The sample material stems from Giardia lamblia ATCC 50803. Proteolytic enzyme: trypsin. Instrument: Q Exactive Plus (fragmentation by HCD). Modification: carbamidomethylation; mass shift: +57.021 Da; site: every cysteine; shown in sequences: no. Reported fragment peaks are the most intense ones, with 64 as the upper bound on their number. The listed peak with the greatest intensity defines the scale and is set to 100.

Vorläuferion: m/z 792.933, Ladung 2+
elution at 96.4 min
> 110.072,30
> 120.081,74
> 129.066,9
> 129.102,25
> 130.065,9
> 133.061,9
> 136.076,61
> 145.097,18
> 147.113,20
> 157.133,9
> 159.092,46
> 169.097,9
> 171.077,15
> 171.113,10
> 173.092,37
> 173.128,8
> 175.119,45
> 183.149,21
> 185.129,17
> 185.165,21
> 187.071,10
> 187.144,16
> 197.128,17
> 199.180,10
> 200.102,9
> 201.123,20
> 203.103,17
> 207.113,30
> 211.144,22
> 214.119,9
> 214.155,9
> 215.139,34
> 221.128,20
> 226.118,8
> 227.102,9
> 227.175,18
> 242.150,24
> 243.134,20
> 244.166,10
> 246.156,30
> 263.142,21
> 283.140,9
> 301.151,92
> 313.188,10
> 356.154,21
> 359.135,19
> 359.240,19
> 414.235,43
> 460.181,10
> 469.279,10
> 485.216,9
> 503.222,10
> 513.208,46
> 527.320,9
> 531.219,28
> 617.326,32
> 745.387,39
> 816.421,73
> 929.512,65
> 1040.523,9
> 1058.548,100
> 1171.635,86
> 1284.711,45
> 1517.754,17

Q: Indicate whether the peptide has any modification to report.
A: No.

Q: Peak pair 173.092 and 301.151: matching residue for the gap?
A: They sit 128.059 apart, and that matches glutamine (Q) (residue mass 128.059).

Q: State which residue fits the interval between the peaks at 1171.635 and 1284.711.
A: Peak-to-peak difference 113.076; matches leucine or isoleucine (L/I), residue mass 113.084.

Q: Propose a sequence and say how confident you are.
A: TAQLLELAQEELAR
Confidence: 0.99

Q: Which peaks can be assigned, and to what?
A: 175.119 -> y1, 246.156 -> y2, 359.240 -> y3, 617.326 -> y5, 745.387 -> y6, 816.421 -> y7, 929.512 -> y8, 1058.548 -> y9, 1171.635 -> y10, 1284.711 -> y11, 173.092 -> b2, 301.151 -> b3, 414.235 -> b4, 527.320 -> b5, 283.140 -> b3-H2O, 145.097 -> a2, 157.133 -> int(LA-CO), 185.129 -> int(LA), 199.180 -> int(LL-CO), 200.102 -> int(AQ), 214.155 -> int(QL-CO), 215.139 -> int(LE-CO), 227.175 -> int(LL), 242.150 -> int(QL), 243.134 -> int(LE), 313.188 -> int(AQL)